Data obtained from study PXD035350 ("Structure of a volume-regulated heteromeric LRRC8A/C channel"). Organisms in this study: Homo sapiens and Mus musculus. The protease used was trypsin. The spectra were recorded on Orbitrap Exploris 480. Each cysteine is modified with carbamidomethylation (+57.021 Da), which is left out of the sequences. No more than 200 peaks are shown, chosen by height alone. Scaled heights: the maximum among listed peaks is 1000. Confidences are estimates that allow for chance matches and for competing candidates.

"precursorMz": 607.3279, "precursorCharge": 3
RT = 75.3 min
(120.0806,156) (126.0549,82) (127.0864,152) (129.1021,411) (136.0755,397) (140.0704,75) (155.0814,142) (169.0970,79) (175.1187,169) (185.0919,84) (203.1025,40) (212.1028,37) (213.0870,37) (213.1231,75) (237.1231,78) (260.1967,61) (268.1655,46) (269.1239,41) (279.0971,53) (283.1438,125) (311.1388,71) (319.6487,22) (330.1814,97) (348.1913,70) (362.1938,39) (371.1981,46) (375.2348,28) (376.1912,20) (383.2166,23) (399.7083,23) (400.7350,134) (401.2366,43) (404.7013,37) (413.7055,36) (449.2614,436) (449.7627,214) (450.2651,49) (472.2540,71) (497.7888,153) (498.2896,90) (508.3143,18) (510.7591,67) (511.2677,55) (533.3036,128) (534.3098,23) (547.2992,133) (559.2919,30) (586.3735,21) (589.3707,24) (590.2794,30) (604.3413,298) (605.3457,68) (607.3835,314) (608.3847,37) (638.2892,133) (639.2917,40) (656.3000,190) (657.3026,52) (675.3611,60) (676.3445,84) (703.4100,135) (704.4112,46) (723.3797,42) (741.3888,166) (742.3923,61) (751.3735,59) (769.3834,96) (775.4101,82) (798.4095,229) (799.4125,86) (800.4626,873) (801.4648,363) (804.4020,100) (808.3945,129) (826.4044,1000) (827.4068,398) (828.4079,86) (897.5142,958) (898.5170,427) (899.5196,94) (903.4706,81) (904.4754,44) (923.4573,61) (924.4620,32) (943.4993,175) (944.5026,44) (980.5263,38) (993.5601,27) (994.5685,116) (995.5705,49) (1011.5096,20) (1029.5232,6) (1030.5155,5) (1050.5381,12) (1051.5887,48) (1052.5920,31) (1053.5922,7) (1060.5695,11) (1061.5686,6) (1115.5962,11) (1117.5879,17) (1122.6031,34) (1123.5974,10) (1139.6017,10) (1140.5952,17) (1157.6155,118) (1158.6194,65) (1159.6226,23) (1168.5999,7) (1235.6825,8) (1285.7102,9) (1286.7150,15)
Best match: EREGPSLGPPPVASALSR
Certainty: 0.99
Mods: none; Calculated monoisotopic mass: 1818.9588 Da; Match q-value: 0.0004; Precursor neutral mass: 1818.962 Da; Order not shown by the fragments: E1-S6, S14-A15, L16-S17
Peak identities: 127.0864 (internal GP-CO) | 155.0814 (internal GP) | 175.1187 (y1) | 185.0919 (internal PS) | 268.1655 (internal LGP) | 269.1239 (b2-NH3) | 319.6487 (b6-H2O 2+) | 375.2348 (y3) | 376.1912 (b7-H2O 2+) | 400.7350 (y8 2+) | 401.2366 (y8 2+ isotope) | 404.7013 (b8-H2O 2+) | 413.7055 (b8 2+) | 449.2614 (y9 2+) | 449.7627 (y9 2+ isotope) | 450.2651 (y9 2+ 2nd isotope) | 497.7888 (y10 2+) | 498.2896 (y10 2+ isotope) | 510.7591 (b10 2+) | 533.3036 (y5) | 534.3098 (y5 isotope) | 604.3413 (y6) | 605.3457 (y6 isotope) | 638.2892 (b6-H2O) | 639.2917 (b6-H2O isotope) | 656.3000 (b6) | 657.3026 (b6 isotope) | 703.4100 (y7) | 704.4112 (y7 isotope) | 723.3797 (b15 2+) | 741.3888 (a7) | 742.3923 (a7 isotope) | 751.3735 (b7-H2O) | 769.3834 (b7) | 798.4095 (a8) | 799.4125 (a8 isotope) | 800.4626 (y8) | 801.4648 (y8 isotope) | 808.3945 (b8-H2O) | 826.4044 (b8) | 827.4068 (b8 isotope) | 828.4079 (b8 2nd isotope) | 897.5142 (y9) | 898.5170 (y9 isotope) | 899.5196 (y9 2nd isotope) | 923.4573 (b9) | 924.4620 (b9 isotope) | 994.5685 (y10) | 995.5705 (y10 isotope) | 1051.5887 (y11) | 1052.5920 (y11 isotope) | 1053.5922 (y11 2nd isotope)